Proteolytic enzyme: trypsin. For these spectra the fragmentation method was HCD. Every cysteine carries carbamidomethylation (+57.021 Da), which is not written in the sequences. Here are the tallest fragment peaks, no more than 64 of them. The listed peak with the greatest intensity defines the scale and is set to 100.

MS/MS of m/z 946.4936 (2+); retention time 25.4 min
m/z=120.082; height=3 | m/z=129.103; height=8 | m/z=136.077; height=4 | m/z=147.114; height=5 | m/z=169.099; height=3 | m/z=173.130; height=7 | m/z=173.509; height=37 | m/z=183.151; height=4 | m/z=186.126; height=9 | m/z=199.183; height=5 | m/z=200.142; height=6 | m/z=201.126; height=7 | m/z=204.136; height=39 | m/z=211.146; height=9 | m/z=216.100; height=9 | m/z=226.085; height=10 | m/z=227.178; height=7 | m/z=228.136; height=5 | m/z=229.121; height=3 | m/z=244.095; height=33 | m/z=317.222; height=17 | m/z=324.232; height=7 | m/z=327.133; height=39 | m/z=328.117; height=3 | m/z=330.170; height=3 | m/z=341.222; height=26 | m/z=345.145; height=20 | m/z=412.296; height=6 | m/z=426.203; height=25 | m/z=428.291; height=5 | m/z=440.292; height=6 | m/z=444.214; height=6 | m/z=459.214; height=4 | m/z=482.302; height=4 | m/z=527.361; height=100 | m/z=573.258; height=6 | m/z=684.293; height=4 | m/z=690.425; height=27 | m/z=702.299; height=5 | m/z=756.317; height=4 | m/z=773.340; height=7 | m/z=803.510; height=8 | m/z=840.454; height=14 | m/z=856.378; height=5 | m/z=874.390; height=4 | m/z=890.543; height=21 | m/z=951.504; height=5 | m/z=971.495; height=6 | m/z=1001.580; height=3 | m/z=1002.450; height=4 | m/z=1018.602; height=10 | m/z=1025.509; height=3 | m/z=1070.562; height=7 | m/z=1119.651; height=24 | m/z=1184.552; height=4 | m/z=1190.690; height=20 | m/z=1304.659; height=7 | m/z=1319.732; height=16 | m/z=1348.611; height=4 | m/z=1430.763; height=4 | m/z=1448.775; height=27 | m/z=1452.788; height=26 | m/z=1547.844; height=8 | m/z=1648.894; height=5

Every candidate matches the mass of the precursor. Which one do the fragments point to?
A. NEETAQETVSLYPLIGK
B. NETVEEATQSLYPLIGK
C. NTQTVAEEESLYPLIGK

Option B. Matched b and y ion counts: 10 for A, 22 for B and 9 for C.

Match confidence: almost certain, 99%
Matched peaks:
147.114 → y(1)
204.136 → y(2)
317.222 → y(3)
527.361 → y(5)
690.425 → y(6)
803.510 → y(7)
890.543 → y(8)
1018.602 → y(9)
1119.651 → y(10)
1190.690 → y(11)
1319.732 → y(12)
1448.775 → y(13)
1547.844 → y(14)
1648.894 → y(15)
244.095 → b(2)
345.145 → b(3)
444.214 → b(4)
573.258 → b(5)
702.299 → b(6)
773.340 → b(7)
874.390 → b(8)
1002.450 → b(9)
129.103 → y(1)-H2O
186.126 → y(2)-H2O
412.296 → y(4)-H2O
1001.580 → y(9)-NH3
1430.763 → y(13)-H2O
226.085 → b(2)-H2O
327.133 → b(3)-H2O
328.117 → b(3)-NH3
426.203 → b(4)-H2O
684.293 → b(6)-H2O
756.317 → b(7)-NH3
856.378 → b(8)-H2O
1184.552 → b(11)-H2O
1348.611 → b(12)-NH3
216.100 → a(2)
173.130 → int TV-CO
183.151 → int PL-CO
199.183 → int LI-CO
201.126 → int TV
211.146 → int PL
227.178 → int LI
229.121 → int VE
324.232 → int PLI
330.170 → int ETV
459.214 → int ETVE
136.077 → immonium Y